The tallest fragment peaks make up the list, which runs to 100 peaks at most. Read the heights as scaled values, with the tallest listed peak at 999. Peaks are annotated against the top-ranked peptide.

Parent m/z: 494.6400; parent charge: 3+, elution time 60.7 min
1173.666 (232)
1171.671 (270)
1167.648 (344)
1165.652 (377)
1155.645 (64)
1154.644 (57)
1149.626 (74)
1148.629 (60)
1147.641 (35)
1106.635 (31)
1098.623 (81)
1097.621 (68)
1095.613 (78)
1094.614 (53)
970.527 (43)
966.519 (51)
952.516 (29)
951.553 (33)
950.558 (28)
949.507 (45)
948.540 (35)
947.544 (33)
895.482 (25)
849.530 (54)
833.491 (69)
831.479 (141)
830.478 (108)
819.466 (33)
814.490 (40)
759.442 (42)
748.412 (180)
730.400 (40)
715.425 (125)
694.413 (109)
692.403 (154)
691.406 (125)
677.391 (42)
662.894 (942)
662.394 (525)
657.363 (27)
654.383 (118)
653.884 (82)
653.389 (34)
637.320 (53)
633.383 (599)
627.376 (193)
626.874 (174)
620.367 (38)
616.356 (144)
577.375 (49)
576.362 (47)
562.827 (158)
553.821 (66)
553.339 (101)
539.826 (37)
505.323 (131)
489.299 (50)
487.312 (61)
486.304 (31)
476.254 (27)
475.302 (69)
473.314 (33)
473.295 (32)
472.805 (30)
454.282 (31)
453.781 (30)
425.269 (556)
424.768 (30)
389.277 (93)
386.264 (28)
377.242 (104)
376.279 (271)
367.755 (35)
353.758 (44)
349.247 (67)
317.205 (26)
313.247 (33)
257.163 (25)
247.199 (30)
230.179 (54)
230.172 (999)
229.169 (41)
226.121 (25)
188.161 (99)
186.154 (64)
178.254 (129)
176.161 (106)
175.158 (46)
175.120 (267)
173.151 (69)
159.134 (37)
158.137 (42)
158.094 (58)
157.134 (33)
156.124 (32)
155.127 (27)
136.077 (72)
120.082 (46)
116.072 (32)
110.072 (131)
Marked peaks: 376.279 -> y_1, 505.323 -> y_2, 576.362 -> y_3, 633.383 -> y_4, 748.412 -> y_5, 553.339 -> y_6++, 377.242 -> b_1, 367.755 -> b_2++, 849.530 -> b_3, 425.269 -> b_3++, 453.781 -> b_4++, 489.299 -> b_5++, 1106.635 -> b_6, 553.821 -> b_6++, 487.312 -> y_2-H2O, 616.356 -> y_4-NH3, 730.400 -> y_5-H2O, 349.247 -> a_1, 120.082 -> immonium F, 230.172 -> cleaved tag, 454.282 -> b_4++ 13C
Candidate peptides:
  [TMT6plex]-FK[TMT6plex]DGAEK[TMT6plex]	near certain
Mods: a TMT 6/10/11-plex tag on the N-terminus, a TMT 6/10/11-plex tag on K2 and a TMT 6/10/11-plex tag on K7
Monoisotopic mass: 1480.8858 Da
Precursor mass error: +8.3 ppm
Share of listed intensity explained: 33%
Backbone bonds with an ion: 6 of 6
Organism: Desulfitobacterium hafniense
Order not shown by the fragments: none

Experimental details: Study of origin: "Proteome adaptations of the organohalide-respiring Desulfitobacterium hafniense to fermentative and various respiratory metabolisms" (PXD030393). Sampled organism(s): Desulfitobacterium hafniense DCB-2. Conditions of this sample: strain: DCB-2; material: cells; extract: OFF-Gel peptide fraction; fraction: 07. The sample was digested using trypsin. The instrument was Orbitrap Fusion Lumos, and the fragmentation method was HCD.